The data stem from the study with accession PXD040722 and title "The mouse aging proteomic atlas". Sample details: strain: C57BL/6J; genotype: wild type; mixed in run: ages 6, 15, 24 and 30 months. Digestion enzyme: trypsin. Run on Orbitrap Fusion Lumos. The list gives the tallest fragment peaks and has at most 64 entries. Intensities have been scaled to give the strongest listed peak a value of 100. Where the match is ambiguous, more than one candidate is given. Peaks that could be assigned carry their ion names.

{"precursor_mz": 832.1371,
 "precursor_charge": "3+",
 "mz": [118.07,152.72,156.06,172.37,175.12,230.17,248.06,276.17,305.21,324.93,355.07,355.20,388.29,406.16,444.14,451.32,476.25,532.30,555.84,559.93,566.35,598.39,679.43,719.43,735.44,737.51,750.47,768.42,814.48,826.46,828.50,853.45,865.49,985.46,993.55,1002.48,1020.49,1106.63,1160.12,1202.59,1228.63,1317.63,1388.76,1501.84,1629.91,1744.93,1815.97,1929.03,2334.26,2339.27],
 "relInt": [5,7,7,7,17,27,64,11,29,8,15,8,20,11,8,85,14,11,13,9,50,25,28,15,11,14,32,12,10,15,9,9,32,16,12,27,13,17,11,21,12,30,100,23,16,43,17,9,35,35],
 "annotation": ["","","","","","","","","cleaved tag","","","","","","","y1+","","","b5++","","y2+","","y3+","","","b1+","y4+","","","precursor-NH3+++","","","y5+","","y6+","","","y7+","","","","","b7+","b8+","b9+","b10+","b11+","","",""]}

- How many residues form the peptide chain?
  The peptide is 14 residues long.

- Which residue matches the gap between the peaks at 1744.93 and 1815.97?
  They sit 71.04 apart, and that matches alanine (A) (residue mass 71.04).

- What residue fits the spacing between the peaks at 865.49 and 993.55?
  The observed gap, 128.06, agrees with the residue mass of glutamine (Q), 128.06.

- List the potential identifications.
  (+304.21)-K(+304.21)TGSQYDIQDAIDK(+304.21) (confidence 99%)